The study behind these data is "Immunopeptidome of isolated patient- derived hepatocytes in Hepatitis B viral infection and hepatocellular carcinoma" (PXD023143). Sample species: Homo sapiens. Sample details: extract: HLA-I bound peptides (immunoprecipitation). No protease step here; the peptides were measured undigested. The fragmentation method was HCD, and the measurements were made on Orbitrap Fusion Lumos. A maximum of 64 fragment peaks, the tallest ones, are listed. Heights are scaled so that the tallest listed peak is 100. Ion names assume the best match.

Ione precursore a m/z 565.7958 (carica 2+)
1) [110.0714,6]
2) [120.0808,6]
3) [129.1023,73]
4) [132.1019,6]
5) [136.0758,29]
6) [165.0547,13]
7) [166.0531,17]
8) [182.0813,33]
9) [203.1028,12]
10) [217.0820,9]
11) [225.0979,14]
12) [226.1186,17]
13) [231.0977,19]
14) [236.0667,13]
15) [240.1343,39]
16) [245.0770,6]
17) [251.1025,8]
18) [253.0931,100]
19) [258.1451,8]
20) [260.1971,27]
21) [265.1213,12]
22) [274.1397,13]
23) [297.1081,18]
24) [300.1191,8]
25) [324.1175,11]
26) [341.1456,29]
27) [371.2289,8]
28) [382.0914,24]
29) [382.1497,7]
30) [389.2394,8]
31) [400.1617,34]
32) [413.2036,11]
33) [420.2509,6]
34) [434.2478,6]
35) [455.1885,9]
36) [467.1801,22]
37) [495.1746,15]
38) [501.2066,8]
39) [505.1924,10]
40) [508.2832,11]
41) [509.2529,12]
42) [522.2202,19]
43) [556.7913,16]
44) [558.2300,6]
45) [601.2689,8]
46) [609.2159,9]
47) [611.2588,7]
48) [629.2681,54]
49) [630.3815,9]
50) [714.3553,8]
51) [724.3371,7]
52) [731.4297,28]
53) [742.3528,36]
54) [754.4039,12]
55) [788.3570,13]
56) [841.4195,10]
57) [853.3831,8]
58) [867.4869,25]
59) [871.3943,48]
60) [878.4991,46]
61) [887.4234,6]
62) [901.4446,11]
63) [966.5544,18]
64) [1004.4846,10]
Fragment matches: y_1 +L (132.1019); y_2 +K (260.1971); y_3 +E (389.2394); y_6 +GAI (630.3815); y_7 +T (731.4297); y_8 +F (878.4991); y_9^2 +H (508.2832); b_2 +DH (253.0931); b_3 +F (400.1617); b_4 +T (501.2066); b_5 +G (558.2300); b_6 +A (629.2681); b_7 +I (742.3528); b_8 +E (871.3943); y_3-H2O (371.2289); b_3-H2O (382.1497); b_6-H2O (611.2588); b_7-H2O (724.3371); b_8-H2O (853.3831); a_2 (225.0979); a_6 (601.2689); a_7 (714.3553); parent-H2O^2 (556.7913); internal-EK-H2O (240.1343); internal-EK (258.1451); imm H (110.0714); imm F (120.0808)
Candidates:
* DHFTGAIEKL	confident
Mods: none | Molecular formula: C51H79N13O16 | Calculated mass: 1129.5768 Da | Precursor error: +0.2 ppm | Share of listed intensity explained: 49% | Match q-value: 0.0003 | Organism: Homo sapiens | Precursor neutral mass: 1129.577 Da | Order taken from the database: none